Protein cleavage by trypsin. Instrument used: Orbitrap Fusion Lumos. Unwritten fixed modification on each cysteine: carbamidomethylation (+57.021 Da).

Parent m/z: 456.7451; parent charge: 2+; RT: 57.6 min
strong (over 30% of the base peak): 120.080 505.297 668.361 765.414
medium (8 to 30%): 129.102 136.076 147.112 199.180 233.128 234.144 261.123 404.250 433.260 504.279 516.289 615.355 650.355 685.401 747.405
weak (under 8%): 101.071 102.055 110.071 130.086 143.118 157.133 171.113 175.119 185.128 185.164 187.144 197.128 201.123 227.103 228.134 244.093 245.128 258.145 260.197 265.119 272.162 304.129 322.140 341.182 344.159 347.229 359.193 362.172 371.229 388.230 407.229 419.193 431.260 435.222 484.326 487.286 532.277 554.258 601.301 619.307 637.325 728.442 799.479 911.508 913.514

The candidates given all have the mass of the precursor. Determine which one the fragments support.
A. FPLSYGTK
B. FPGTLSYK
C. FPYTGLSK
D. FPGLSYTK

C

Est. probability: 99%
Peak annotations: 765.414 is y(7); 668.361 is y(6); 120.080 is F immonium; 505.297 is y(5); 233.128 is internal PY-CO; 234.144 is y(2); 747.405 is y(7)-H2O; 404.250 is y(4); 129.102 is y(1)-H2O; 136.076 is Y immonium; 147.112 is y(1); 261.123 is internal PY; 650.355 is y(6)-H2O; 419.193 is internal PYTG; 130.086 is y(1)-NH3; 245.128 is b(2); 304.129 is internal YTG-H2O; 322.140 is internal YTG; 532.277 is internal PYTGL; 362.172 is internal PYT; 487.286 is y(5)-H2O; 347.229 is y(3); 272.162 is internal TGL; 619.307 is internal PYTGLS; 265.119 is internal YT; 359.193 is internal TGLS; 143.118 is internal GL-CO; 201.123 is internal LS; 344.159 is internal PYT-H2O; 171.113 is internal GL; 258.145 is internal GLS; 435.222 is internal YTGL